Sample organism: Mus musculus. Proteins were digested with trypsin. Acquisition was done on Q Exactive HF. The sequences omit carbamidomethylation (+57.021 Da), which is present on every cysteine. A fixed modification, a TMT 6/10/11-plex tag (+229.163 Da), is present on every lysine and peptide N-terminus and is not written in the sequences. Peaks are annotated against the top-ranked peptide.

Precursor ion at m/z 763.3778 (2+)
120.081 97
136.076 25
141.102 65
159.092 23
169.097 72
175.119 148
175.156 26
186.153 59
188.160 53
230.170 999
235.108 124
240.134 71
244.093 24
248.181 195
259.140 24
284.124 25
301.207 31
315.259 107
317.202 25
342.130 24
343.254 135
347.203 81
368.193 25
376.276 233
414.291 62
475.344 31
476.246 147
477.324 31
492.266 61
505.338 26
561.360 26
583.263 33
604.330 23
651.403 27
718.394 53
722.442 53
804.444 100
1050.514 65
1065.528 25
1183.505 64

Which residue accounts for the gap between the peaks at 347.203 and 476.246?
Observed 129.043, residue mass 129.043, matched to glutamate (E).

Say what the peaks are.
175.119,y1
347.203,y3
476.246,y4
1183.505,y11
343.254,b1
414.291,b2
561.360,b3
804.444,b6
1050.514,b8
259.140,y2-17
315.259,a1
244.093,GGE internal
120.081,Imm-F
230.170,whole tag

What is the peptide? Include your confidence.
IAFGGEMDEATR
Probability correct: 0.99
Also possible: none